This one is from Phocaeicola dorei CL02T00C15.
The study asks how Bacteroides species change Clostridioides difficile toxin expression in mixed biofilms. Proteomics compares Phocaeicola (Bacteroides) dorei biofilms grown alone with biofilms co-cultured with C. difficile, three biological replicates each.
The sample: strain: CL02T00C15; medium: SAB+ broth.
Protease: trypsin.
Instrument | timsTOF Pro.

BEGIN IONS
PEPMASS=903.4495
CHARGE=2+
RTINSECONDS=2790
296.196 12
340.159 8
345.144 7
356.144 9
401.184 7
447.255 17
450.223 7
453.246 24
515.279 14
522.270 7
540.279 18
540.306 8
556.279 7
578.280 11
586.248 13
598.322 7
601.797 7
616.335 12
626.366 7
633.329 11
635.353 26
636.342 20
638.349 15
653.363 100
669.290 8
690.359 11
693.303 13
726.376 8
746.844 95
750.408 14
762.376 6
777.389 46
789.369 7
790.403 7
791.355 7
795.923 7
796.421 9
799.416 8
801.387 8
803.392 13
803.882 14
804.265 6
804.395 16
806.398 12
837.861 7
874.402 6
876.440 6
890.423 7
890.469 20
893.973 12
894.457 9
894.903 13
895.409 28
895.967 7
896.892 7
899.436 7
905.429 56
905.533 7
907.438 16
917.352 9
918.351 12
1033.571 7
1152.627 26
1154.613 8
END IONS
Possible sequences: {"ISLPEEMVTIDQTSDK": 0.99}
Mods: none
Elemental formula: C76H128N18O30S
Mass error: +4.4 ppm
Share of listed intensity explained: 23%
Bonds covered: 8 of 15
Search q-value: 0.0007
Order not shown by the fragments: I1-S2, P4-E5, E6-V8, T13-K16
Ions assigned:
b3-H2O	296.20
DQT internal	345.14
y4	450.22
b5	540.31
y5	578.28
y6	693.30
y13^2	746.84
y7-NH3	789.37
y14^2	803.39
y7	806.40
y8-NH3	890.42
precursor-H2O^2	894.46
y8	907.44